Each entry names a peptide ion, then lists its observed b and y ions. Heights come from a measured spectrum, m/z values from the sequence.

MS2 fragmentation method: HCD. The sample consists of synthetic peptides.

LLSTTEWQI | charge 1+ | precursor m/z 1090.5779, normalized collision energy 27
pic 227.18 / 33 [b2]
pic 260.16 / 54 [y2]
pic 446.24 / 92 [y3]
pic 645.35 / 100 [b6]
pic 831.42 / 99 [b7]
pic 959.48 / 94 [b8]

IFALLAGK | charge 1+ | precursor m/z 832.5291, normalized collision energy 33
pic 147.11 / 4 [y1]
pic 204.13 / 12 [y2]
pic 261.16 / 29 [b2]
pic 275.17 / 32 [y3]
pic 332.20 / 100 [b3]
pic 388.26 / 34 [y4]
pic 445.28 / 46 [b4]
pic 501.34 / 16 [y5]
pic 558.36 / 12 [b5]
pic 572.38 / 13 [y6]
pic 629.40 / 6 [b6]
pic 719.45 / 4 [y7]

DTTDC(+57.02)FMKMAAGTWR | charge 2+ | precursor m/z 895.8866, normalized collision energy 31
pic 175.12 / 24 [y1]
pic 217.08 / 24 [b2]
pic 318.13 / 6 [b3]
pic 361.20 / 11 [y2]
pic 433.16 / 18 [b4]
pic 462.25 / 4 [y3]
pic 519.27 / 25 [y4]
pic 526.26 / 3 [y9++]
pic 590.30 / 31 [y5]
pic 593.19 / 15 [b5]
pic 599.80 / 4 [y10++]
pic 661.34 / 66 [y6]
pic 679.81 / 40 [y11++]
pic 737.33 / 19 [y12++]
pic 740.26 / 17 [b6]
pic 787.85 / 30 [y13++]
pic 792.38 / 100 [y7]
pic 838.37 / 20 [y14++]
pic 871.30 / 6 [b7]
pic 920.48 / 70 [y8]
pic 1051.52 / 55 [y9]
pic 1130.43 / 12 [b9]
pic 1198.59 / 35 [y10]
pic 1201.47 / 7 [b10]
pic 1358.62 / 20 [y11]
pic 1473.64 / 11 [y12]
pic 1574.69 / 6 [y13]

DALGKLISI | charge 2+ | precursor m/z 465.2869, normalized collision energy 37
pic 132.10 / 80 [y1]
pic 187.07 / 98 [b2]
pic 219.13 / 100 [y2]
pic 300.16 / 22 [b3]
pic 332.22 / 5 [y3]
pic 357.18 / 18 [b4]
pic 485.27 / 15 [b5]
pic 573.40 / 5 [y5]
pic 598.36 / 43 [b6]
pic 630.42 / 35 [y6]
pic 711.44 / 8 [b7]
pic 743.50 / 5 [y7]